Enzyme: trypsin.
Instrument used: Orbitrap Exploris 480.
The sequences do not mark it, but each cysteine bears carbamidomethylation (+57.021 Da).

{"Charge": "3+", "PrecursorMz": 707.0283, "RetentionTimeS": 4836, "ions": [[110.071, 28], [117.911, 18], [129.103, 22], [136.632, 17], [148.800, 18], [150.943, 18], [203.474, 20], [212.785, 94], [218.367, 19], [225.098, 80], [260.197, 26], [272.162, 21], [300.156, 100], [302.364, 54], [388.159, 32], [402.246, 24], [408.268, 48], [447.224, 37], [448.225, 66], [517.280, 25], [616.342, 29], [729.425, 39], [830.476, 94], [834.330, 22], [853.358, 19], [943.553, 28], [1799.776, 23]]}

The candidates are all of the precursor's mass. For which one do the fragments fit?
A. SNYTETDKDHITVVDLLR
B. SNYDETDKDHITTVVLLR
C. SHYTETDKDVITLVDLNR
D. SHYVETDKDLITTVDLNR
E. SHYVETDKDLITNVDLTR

Candidate C. Looking at matched b and y ions, we get 0 for A, 0 for B, 9 for C, 5 for D and 2 for E.

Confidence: near certain
Fragment ions: 402.25: y3, 517.28: y4, 616.34: y5, 729.43: y6, 830.48: y7, 943.55: y8, 225.10: b2, 388.16: b3, 834.33: b7, 300.16: y5-NH3^2+, 110.07: immonium H